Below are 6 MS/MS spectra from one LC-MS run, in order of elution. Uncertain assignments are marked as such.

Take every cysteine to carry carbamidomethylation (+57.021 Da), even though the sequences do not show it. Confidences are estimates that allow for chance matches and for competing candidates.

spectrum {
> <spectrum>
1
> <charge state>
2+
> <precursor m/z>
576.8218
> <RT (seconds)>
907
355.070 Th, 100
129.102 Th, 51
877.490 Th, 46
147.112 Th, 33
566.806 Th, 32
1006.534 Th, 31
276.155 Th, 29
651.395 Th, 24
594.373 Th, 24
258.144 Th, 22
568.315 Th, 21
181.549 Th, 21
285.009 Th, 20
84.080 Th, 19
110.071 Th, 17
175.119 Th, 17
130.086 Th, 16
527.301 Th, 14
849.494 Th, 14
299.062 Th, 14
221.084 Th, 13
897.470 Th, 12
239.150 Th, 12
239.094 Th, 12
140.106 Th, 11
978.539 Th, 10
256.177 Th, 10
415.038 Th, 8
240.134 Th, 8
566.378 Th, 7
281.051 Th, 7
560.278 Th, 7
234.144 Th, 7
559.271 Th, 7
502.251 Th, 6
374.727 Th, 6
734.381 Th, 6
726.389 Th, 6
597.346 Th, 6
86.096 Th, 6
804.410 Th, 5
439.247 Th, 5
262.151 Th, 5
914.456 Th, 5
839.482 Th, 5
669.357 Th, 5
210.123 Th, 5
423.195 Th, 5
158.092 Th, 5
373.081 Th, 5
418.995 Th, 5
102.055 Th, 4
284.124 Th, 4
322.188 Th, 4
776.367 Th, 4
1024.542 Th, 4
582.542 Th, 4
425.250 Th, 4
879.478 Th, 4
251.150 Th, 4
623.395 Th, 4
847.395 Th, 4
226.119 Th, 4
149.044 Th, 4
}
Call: VRGPK[+56.0262]GPEEK (90%)
Calculated mass: 1151.6299 Da
Protein: Heterogeneous nuclear ribonucleoprotein U (HNRNPU, Q00839)
Peak labels: y1 at 147.112 | y2 at 276.155 | y4 at 502.251 | y5 at 559.271 | y8 at 897.470 | b2 at 256.177 | b5 at 594.373 | b6 at 651.395 | b7++ at 374.727 | b8 at 877.490 | b8++ at 439.247 | b9 at 1006.534 | y1-H2O at 129.102 | y1-NH3 at 130.086 | y2-H2O at 258.144 | b2-NH3 at 239.150 | a5 at 566.378 | a6 at 623.395 | a8 at 849.494 | a9 at 978.539 | precursor-NH3++ at 568.315 | GPE internal at 284.124 | immonium K-NH3 at 84.080 | immonium E at 102.055

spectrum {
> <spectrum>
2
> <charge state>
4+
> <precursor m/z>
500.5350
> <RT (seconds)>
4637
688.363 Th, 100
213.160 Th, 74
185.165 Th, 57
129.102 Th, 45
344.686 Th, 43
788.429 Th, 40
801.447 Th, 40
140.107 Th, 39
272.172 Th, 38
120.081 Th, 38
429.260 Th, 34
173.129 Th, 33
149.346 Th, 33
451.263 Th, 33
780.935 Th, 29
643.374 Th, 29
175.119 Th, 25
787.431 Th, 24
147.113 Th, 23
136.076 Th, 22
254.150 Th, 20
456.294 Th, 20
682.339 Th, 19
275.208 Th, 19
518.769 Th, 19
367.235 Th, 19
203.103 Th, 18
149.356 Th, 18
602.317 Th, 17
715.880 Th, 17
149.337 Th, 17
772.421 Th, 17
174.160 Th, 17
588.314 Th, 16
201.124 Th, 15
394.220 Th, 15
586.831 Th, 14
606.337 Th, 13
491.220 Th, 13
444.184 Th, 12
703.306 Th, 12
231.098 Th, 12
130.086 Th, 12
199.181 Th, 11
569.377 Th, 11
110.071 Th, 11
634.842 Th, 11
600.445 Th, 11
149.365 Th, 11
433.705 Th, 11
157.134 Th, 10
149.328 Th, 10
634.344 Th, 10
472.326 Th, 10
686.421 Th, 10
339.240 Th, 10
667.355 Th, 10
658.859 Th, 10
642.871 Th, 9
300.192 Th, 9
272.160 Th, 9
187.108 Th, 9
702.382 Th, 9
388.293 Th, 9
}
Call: DDRGPPQRPK[+56.0262]LNLK[+56.0262]PR (35%) or other (65%)
Peak labels: y1 at 175.119 | y2 at 272.172 | y3 at 456.294 | y4 at 569.377 | b4 at 444.184 | b10++ at 602.317 | b11++ at 658.859 | b12++ at 715.880 | b13++ at 772.421

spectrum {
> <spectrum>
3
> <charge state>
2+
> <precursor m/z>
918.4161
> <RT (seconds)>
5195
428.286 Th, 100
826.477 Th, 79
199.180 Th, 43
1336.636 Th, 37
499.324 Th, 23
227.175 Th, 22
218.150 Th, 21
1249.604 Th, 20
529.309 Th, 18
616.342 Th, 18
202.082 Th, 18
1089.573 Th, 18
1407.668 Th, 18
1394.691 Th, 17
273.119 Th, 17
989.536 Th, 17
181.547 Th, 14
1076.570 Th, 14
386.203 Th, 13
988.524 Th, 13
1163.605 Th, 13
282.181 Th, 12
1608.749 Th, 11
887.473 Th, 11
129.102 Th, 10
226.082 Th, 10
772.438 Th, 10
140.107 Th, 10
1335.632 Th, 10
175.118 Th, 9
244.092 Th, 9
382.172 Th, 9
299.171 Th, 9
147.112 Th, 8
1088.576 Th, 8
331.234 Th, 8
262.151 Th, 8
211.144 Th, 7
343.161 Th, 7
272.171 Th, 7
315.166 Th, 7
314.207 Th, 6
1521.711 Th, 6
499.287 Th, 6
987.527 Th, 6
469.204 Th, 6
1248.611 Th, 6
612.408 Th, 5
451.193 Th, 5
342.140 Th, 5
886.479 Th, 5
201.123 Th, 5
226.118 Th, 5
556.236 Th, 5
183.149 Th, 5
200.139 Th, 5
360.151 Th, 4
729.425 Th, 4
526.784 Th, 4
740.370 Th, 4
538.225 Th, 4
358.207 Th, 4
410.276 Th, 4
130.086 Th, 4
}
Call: not identified

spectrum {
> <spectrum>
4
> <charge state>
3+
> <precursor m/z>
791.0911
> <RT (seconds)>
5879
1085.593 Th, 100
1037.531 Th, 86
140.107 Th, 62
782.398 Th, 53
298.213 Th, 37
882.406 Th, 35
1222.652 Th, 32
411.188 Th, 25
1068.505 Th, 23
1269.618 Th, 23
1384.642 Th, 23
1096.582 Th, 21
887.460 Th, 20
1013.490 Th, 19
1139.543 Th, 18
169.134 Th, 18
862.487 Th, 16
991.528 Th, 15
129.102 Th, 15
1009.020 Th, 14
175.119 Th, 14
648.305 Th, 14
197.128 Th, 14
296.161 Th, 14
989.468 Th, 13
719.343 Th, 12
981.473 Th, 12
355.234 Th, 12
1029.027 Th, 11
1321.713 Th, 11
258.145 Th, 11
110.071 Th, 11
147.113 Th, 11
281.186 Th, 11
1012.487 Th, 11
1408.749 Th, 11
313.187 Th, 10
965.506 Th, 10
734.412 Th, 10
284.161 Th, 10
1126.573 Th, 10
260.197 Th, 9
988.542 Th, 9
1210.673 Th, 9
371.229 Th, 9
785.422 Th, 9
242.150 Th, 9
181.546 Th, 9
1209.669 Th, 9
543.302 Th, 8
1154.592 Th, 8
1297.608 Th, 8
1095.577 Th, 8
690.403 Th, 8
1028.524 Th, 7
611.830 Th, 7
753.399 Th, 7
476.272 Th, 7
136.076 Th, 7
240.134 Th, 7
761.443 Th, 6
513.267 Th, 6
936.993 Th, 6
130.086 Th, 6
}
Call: LK[+56.0262]GSGVTTYSVHPGTVQSELVR (90%)
Calculated mass: 2370.2543 Da
Protein: Retinol dehydrogenase 11 (RDH11, Q8TC12)
Peak labels: y1 at 175.119 | y9 at 988.542 | y10 at 1085.593 | y10++ at 543.302 | y11 at 1222.652 | y11++ at 611.830 | y12 at 1321.713 | y13 at 1408.749 | y16++ at 887.460 | y17++ at 936.993 | y18++ at 965.506 | y19++ at 1009.020 | y20++ at 1037.531 | y21+++ at 753.399 | b2 at 298.213 | b3 at 355.234 | y20-H2O++ at 1028.524 | y20-NH3++ at 1029.027 | b2-NH3 at 281.186 | precursor-NH3+++ at 785.422 | GVT-H2O internal at 240.134 | K[+56.0262]G internal at 242.150 | GVT internal at 258.145 | immonium H at 110.071 | immonium Y at 136.076

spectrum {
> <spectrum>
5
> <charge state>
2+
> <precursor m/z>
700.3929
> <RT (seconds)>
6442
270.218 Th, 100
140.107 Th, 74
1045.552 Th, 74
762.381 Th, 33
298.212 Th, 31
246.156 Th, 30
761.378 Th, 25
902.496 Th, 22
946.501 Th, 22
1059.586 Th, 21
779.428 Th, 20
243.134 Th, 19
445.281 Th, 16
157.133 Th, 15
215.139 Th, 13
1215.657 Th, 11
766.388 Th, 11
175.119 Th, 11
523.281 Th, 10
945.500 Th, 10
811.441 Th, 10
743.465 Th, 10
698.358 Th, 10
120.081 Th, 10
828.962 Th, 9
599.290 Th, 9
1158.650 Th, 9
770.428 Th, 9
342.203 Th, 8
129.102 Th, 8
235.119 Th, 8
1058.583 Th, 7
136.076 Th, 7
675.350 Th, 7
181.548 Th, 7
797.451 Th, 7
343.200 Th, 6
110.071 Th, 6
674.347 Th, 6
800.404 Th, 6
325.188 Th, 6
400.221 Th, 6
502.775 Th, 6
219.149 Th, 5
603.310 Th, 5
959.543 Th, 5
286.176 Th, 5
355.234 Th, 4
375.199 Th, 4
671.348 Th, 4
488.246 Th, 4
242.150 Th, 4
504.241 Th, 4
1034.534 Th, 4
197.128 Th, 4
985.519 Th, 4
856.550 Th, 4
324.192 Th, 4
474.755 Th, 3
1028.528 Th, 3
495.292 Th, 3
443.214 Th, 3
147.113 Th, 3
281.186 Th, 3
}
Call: K[+56.0262]GIPHLVTHDAR (90%)
Calculated mass: 1398.7732 Da
Termini: one end was not made by the enzyme
Peak labels: y1 at 175.119 | y2 at 246.156 | y5 at 599.290 | y6 at 698.358 | y7 at 811.441 | y8++ at 474.755 | y9 at 1045.552 | y9++ at 523.281 | y11 at 1215.657 | b2 at 242.150 | b3 at 355.234 | y9-NH3 at 1028.528 | a1 at 157.133 | immonium H at 110.071

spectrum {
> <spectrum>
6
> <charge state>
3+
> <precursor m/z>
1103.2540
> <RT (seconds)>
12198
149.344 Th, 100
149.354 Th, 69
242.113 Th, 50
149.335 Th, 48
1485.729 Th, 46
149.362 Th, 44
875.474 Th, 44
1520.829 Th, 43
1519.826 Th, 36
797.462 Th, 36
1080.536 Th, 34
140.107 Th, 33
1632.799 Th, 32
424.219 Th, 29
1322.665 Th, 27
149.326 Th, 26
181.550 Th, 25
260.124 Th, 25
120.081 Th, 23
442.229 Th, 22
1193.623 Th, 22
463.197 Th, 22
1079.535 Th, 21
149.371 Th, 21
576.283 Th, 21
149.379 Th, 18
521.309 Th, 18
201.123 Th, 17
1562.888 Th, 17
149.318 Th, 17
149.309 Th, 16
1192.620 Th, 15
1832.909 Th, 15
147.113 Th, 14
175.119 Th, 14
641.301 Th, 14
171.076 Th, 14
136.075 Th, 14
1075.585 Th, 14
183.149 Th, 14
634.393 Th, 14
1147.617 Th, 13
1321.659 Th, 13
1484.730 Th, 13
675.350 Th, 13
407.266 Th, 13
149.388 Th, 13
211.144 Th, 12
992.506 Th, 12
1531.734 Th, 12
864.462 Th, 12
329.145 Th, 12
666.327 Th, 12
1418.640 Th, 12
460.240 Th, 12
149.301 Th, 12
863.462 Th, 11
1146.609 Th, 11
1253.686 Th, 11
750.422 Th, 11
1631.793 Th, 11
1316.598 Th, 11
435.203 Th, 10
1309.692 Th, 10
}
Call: DIAK[+56.0262]HLPDGCPAMLVLPLYASLPYAQQLR isolated at M+1 (40%) or other (60%)
Peak labels: y1 at 175.119 | y7 at 875.474 | y9 at 1075.585 | y10 at 1146.609 | y11 at 1309.692 | y13 at 1519.826 | b12++ at 666.327 | a2 at 201.123 | immonium Y at 136.075 | y10 M+1 at 1147.617 | y13 M+1 at 1520.829

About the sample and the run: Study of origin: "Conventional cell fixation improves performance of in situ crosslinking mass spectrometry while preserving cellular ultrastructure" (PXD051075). The study's record names Escherichia coli and Homo sapiens. Proteins were cut into peptides with trypsin. Instrument = Orbitrap Eclipse; fragmentation = HCD.